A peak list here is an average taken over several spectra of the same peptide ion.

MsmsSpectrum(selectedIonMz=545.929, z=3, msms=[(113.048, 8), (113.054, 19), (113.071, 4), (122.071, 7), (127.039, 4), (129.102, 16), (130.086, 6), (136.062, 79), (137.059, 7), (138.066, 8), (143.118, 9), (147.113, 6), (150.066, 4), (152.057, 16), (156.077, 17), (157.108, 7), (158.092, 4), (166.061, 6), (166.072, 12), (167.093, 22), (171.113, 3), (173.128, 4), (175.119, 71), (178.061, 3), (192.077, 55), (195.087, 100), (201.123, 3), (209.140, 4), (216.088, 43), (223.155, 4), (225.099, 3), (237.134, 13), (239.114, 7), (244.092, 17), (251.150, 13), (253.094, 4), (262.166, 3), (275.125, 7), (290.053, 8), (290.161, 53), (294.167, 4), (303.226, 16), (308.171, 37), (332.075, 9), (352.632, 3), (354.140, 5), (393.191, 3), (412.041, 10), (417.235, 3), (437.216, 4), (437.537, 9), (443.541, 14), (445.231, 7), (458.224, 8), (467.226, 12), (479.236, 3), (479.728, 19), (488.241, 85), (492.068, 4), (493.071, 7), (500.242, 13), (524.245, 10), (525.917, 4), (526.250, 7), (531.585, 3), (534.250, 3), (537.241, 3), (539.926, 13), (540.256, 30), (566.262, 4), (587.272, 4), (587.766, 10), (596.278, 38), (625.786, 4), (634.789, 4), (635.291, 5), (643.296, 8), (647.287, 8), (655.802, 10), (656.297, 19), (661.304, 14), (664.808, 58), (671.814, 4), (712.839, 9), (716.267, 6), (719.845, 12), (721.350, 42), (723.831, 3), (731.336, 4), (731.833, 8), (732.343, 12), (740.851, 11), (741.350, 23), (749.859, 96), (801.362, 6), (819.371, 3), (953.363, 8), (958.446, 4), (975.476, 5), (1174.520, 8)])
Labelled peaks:
y4	524.245
y8	975.476
y8^2	488.241
y10^2 +TD	596.278
y11^2 +H	664.808
y11^3	443.541
y12^2 +L	721.350
y13^2 +G	749.859
y13^3	500.242
b2 +HG	195.087
b3 +L	308.171
b4 +H	445.231
b6 +TD	661.304
b7 +A	732.343
b8 +S	819.371
y8-17	958.446
y8-18^2	479.236
y8-17^2	479.728
y9-17^2	537.241
y10-17	1174.520
y10-18^2	587.272
y10-17^2	587.766
y11-18^2	655.802
y11-17^2	656.297
y12-17^2	712.839
y13-18^2	740.851
y13-17^2	741.350
b3-18	290.161
b6-18	643.296
b8-18	801.362
a2	167.093
a4	417.235
precursor-18^3	539.926
precursor-17^3	540.256
int GL-28	143.118
int GL	171.113
int LH-28	223.155
int SH	225.099
int HT	239.114
int LH	251.150
int HR	294.167
int HTD	354.140
int LHTD	467.226
Top candidate: HGLHTDASHRYERG
Probability: 99%
Modifications: none; Theoretical neutral mass: 1634.7662 Da; Share of listed intensity explained: 58%; Protein's organism: Escherichia coli; Order not shown by the fragments: T5-D6, H9-R10, Y11-G14

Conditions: Source species: Escherichia coli. Spectra were acquired by HCD fragmentation.